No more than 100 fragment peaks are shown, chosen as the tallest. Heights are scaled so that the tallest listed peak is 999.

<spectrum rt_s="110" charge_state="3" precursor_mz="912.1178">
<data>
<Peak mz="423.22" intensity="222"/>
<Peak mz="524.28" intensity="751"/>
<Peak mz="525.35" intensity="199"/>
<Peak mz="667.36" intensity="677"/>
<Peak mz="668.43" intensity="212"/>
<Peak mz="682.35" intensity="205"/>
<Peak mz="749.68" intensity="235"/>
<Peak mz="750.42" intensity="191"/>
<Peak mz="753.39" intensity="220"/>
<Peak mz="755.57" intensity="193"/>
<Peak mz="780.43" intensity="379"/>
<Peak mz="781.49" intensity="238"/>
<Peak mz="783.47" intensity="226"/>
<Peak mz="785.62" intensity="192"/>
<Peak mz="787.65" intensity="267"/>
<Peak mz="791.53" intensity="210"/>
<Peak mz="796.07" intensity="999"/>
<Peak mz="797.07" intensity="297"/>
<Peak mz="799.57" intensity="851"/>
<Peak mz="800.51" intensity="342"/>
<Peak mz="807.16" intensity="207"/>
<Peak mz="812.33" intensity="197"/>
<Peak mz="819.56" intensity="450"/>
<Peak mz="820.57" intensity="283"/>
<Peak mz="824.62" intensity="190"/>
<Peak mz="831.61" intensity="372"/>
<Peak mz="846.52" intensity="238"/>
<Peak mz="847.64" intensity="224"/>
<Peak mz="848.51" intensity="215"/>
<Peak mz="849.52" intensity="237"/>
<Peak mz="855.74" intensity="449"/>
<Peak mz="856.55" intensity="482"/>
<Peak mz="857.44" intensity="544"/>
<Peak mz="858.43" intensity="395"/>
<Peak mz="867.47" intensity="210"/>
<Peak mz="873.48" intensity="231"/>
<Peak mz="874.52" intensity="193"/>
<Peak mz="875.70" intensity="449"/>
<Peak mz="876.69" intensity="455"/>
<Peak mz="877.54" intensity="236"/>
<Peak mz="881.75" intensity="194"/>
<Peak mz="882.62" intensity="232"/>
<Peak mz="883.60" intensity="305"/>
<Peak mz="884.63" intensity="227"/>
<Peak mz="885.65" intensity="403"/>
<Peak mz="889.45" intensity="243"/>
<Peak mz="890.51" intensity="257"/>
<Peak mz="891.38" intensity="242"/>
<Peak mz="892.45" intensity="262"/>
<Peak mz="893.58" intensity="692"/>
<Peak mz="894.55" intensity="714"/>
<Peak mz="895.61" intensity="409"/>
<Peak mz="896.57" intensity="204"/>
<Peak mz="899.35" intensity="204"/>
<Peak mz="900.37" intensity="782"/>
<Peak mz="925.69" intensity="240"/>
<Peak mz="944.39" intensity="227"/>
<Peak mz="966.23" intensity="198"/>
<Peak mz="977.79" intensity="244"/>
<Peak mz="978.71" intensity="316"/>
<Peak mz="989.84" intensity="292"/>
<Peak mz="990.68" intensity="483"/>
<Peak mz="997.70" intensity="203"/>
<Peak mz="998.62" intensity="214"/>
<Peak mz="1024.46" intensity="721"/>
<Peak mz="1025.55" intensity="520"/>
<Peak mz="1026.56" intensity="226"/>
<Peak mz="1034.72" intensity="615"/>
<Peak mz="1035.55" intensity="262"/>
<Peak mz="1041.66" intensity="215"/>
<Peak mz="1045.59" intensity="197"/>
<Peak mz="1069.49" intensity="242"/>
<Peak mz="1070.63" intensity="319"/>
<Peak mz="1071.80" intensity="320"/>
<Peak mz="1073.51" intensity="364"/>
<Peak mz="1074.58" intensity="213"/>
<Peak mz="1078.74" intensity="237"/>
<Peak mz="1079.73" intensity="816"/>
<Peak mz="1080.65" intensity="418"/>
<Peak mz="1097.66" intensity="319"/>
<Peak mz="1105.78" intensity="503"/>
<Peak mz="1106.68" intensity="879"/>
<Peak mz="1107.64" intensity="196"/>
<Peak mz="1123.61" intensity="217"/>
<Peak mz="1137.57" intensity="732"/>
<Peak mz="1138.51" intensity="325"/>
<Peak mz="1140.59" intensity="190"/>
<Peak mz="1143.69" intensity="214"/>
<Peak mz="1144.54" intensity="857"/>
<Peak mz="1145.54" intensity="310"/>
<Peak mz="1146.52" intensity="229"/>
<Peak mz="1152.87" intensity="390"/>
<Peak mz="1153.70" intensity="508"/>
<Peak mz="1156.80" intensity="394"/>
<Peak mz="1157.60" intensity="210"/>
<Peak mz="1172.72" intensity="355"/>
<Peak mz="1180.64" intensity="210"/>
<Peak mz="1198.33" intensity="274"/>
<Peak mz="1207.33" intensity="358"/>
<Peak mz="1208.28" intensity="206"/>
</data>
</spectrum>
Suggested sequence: AHYVLM(+15.99)NVEAPQEVIDELE(+14.02)TTFR
How sure: 0.80
Next best: AH(+15.99)YVLMNVEAPQEVIDELE(+14.02)TTFR (confidence 0.10)
The fragments leave the site open.
Measured neutral mass: 2733.332 Da
Peak labels (first sequence): 423.22 -> y3 | 524.28 -> y4 | 667.36 -> y5 | 780.43 -> y6 | 1024.46 -> y8 | 1137.57 -> y9 | 796.07 -> y13^2 | 831.61 -> y14^2 | 944.39 -> b8 | 1073.51 -> b9 | 1144.54 -> b10 | 799.57 -> b14^2 | 1034.72 -> b18^2 | 1156.80 -> b20^2 | 1207.33 -> b21^2 | 892.45 -> y7-NH3 | 525.35 -> y4 iso1 | 668.43 -> y5 iso1 | 781.49 -> y6 iso1 | 1025.55 -> y8 iso1 | 1074.58 -> b9 iso1 | 1138.51 -> y9 iso1 | 1145.54 -> b10 iso1

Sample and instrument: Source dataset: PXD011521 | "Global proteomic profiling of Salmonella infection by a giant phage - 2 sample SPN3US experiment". Enzyme: trypsin. Analysis was carried out on LTQ Orbitrap Velos. MS2 resolution: low (0.5 m/z tolerance).